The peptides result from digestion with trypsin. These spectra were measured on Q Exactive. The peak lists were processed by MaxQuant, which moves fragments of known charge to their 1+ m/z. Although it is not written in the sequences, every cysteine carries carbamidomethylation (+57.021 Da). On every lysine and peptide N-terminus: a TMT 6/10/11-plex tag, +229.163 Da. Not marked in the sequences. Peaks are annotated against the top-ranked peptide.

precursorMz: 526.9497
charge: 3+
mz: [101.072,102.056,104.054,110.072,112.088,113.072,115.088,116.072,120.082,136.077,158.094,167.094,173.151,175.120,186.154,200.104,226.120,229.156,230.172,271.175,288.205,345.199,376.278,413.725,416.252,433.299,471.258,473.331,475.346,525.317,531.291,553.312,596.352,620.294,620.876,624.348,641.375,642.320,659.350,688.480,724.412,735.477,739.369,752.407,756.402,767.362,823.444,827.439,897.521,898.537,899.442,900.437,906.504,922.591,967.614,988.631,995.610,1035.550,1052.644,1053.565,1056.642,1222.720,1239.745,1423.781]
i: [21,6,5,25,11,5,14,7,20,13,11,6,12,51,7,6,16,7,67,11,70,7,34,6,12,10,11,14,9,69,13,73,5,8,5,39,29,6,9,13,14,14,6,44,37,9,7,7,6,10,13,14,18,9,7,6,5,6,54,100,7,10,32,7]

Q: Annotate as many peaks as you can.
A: 175.12 (y1 +R) | 288.21 (y2 +L) | 531.29 (y5 +AGD) | 659.35 (y6 +Q) | 756.40 (y7 +P) | 827.44 (y8 +A) | 416.25 (b1 +W) | 553.31 (b2 +H) | 624.35 (b3 +A) | 752.41 (b4 +Q) | 823.44 (b5 +A) | 158.09 (y1-NH3) | 271.18 (y2-NH3) | 642.32 (y6-NH3) | 525.32 (a2) | 596.35 (a3) | 724.41 (a4) | 200.10 (AQ internal) | 226.12 (PQ internal) | 101.07 (Q immonium) | 110.07 (H immonium) | 112.09 (R-NH3 immonium) | 230.17 (intact tag)

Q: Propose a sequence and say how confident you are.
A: WHAQAPQAGDLR
Match probability: 99%

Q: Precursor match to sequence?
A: Against the calculated m/z of 526.9495, the error is +0.4 ppm.

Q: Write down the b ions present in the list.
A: b1, b2, b3, b4 and b5.